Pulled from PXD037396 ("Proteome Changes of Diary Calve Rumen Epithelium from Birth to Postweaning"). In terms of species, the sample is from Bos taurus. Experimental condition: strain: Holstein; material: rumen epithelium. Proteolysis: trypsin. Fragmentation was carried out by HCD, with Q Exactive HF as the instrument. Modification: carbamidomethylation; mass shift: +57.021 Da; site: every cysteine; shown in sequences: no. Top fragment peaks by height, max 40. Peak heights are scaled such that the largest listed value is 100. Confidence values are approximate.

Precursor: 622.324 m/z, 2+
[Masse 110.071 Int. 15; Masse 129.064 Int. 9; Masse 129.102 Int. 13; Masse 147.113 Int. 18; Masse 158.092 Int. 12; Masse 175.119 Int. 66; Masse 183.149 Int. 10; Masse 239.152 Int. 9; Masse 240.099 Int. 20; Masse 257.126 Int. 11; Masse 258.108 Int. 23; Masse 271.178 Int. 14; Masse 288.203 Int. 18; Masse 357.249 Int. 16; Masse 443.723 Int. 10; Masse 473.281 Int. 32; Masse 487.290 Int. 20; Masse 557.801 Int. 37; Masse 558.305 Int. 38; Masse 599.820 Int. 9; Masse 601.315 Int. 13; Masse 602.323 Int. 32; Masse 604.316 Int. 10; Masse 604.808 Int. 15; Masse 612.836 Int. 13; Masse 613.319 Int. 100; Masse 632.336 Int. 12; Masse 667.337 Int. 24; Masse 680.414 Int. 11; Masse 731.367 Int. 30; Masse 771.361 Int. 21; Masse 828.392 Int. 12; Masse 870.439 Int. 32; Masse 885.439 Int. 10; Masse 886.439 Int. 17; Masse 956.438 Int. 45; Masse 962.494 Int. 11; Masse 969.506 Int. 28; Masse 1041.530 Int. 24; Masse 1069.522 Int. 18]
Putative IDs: {"EQVREEGQLR": "99%"}
Molecular formula: C50H86N18O19
Calculated monoisotopic mass: 1242.6317 Da
Intensity explained: 69%
Cleavages seen: 8 of 9
From protein: Trichohyalin (TCHH, A0A3Q1LZM5)
Residues: 327-336
Protein's organism: Bos taurus
Measured neutral mass: 1242.633 Da
Residues the ladder does not order: V3-R4
Explained peaks:
[Masse 110.071 Int. 15 [n/a]; Masse 129.064 Int. 9 [n/a]; Masse 129.102 Int. 13 [n/a]; Masse 147.113 Int. 18 [n/a]; Masse 158.092 Int. 12 [y1-NH3]; Masse 175.119 Int. 66 [y1]; Masse 183.149 Int. 10 [n/a]; Masse 239.152 Int. 9 [n/a]; Masse 240.099 Int. 20 [b2-H2O]; Masse 257.126 Int. 11 [n/a]; Masse 258.108 Int. 23 [b2]; Masse 271.178 Int. 14 [y2-NH3]; Masse 288.203 Int. 18 [y2]; Masse 357.249 Int. 16 [n/a]; Masse 443.723 Int. 10 [n/a]; Masse 473.281 Int. 32 [y4]; Masse 487.290 Int. 20 [n/a]; Masse 557.801 Int. 37 [y9 2+]; Masse 558.305 Int. 38 [y9 2+ isotope]; Masse 599.820 Int. 9 [n/a]; Masse 601.315 Int. 13 [n/a]; Masse 602.323 Int. 32 [y5]; Masse 604.316 Int. 10 [n/a]; Masse 604.808 Int. 15 [n/a]; Masse 612.836 Int. 13 [n/a]; Masse 613.319 Int. 100 [precursor-H2O 2+]; Masse 632.336 Int. 12 [n/a]; Masse 667.337 Int. 24 [n/a]; Masse 680.414 Int. 11 [n/a]; Masse 731.367 Int. 30 [y6]; Masse 771.361 Int. 21 [b6]; Masse 828.392 Int. 12 [b7]; Masse 870.439 Int. 32 [y7-NH3]; Masse 885.439 Int. 10 [n/a]; Masse 886.439 Int. 17 [n/a]; Masse 956.438 Int. 45 [b8]; Masse 962.494 Int. 11 [n/a]; Masse 969.506 Int. 28 [y8-NH3]; Masse 1041.530 Int. 24 [a9]; Masse 1069.522 Int. 18 [b9]]